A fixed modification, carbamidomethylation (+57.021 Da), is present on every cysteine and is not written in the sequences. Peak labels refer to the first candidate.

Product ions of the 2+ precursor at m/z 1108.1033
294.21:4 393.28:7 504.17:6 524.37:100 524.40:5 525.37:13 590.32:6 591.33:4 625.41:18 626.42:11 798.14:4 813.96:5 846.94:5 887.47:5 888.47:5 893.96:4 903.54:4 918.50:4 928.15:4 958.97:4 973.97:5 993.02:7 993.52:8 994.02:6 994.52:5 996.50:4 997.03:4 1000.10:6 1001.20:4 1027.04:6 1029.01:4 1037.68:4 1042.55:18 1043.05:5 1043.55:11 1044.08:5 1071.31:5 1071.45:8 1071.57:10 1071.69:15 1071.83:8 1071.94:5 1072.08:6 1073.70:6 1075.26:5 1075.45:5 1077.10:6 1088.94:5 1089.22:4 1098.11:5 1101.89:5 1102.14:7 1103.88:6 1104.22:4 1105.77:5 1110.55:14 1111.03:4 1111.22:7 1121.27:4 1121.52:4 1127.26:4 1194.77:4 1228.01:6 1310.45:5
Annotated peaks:
  524.37 y5
  625.41 y6 +T
  1071.69 y10
  590.32 b5
  887.47 b8 +PTV
  1042.55 b20++
  996.50 y9-H2O
  1110.55 y11-H2O
Match: KM[Oxidation]SVQPTVSLGGFEITPPVVL
P(correct): 90%
Could also be: none
PTMs: oxidation on M2
Monoisotopic mass: 2214.1970 Da
Error: -2.2 ppm
Matched intensity: 37%
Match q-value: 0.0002
Protein match: Nucleophosmin (NPM1, P06748)
Position in protein: 80-100
Neutral mass: 2214.192 Da
Stretches of unproven order: K1-Q5, P6-V8, S9-G11, G12-I15, P17-V20

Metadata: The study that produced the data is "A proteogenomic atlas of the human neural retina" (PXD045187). The sample was prepared from Homo sapiens. Experimental condition: material: neural retina; clinical group: healthy (no visual impairment). Protease for the digest: chymotrypsin. Instrument | timsTOF Pro 2. Expect fragment mass errors of up to 0.5 m/z.